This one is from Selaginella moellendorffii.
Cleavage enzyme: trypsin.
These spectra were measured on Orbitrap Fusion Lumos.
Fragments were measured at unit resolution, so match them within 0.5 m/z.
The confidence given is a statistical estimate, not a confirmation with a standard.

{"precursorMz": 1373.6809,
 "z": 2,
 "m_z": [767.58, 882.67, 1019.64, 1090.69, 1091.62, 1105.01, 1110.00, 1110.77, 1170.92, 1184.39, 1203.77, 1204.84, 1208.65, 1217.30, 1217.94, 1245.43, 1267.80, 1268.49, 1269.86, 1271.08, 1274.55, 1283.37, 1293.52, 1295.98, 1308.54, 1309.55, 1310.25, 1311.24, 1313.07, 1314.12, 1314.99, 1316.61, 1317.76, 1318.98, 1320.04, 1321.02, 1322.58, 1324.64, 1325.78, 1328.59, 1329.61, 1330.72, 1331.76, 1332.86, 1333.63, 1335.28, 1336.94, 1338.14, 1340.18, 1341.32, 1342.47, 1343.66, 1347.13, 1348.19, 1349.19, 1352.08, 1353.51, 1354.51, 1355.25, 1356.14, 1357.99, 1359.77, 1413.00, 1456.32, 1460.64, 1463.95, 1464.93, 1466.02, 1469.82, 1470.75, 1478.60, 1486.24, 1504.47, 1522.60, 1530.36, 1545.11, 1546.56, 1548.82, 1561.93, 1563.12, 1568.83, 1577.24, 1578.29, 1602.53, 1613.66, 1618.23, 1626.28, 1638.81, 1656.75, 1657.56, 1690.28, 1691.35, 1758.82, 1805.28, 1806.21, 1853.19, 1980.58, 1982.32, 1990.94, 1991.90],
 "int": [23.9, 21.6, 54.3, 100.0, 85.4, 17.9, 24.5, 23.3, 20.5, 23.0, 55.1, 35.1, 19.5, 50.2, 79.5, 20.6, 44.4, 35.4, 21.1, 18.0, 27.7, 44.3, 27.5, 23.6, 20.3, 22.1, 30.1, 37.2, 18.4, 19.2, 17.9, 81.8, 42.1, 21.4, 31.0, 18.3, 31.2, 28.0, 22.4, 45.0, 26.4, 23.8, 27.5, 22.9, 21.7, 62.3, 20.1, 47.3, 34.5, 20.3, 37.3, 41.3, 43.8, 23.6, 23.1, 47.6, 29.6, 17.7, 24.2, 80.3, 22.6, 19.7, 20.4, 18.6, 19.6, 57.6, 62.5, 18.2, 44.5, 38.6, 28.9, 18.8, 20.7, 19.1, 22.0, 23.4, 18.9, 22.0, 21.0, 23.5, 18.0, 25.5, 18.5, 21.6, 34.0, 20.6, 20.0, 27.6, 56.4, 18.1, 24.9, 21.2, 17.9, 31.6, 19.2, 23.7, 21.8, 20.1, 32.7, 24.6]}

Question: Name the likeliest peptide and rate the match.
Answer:
1) LVTPTVTDDDLLFLLAHDSDEFNR (confident)

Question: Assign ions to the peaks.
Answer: 767.58 = y6, 882.67 = y7, 1019.64 = y8, 1090.69 = y9, 1091.62 = y9 13C, 1170.92 = b11, 1203.77 = y10, 1204.84 = y10 13C, 1217.30 = y21^2, 1267.80 = y22^2, 1316.61 = y11, 1317.76 = y11 13C, 1413.00 = b13-H2O, 1463.95 = y12, 1464.93 = y12 13C, 1805.28 = y15, 1806.21 = y15 13C

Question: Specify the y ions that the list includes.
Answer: y6, y7, y8, y9, y10, y11, y12, y15, y21 and y22.